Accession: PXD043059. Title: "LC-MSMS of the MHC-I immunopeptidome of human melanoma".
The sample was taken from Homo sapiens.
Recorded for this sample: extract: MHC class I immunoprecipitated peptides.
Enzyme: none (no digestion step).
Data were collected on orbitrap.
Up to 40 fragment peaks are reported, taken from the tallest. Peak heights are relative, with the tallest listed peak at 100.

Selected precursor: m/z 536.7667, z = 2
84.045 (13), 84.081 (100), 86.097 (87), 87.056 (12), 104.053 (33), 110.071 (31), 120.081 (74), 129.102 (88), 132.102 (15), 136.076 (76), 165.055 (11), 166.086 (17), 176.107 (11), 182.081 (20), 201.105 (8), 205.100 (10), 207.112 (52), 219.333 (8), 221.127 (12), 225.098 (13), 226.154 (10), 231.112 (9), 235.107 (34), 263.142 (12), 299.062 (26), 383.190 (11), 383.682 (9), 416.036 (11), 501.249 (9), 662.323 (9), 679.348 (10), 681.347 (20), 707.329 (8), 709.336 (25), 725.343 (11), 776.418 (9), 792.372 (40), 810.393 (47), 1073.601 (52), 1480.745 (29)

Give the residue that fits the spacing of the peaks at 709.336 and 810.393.
Delta = 101.057; match: threonine (T) (residue mass 101.048).

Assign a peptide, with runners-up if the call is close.
AYLHSHTMI (confident)

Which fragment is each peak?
{"86.097": "immonium L/I", "104.053": "immonium M", "110.071": "immonium H", "132.102": "y1", "136.076": "immonium Y", "207.112": "a2", "225.098": "internal HS", "235.107": "b2", "263.142": "y2", "501.249": "y4", "681.347": "a6", "707.329": "y6-H2O", "709.336": "b6", "725.343": "y6", "792.372": "b7-H2O", "810.393": "b7"}

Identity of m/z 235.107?
Ion: b2. m/z: 235.107. Corresponds to the first 2 residues (AY), charge 1+.

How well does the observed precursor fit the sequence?
Calc. m/z 536.7659, error +1.6 ppm.

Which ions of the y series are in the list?
y1, y2, y4 and y6.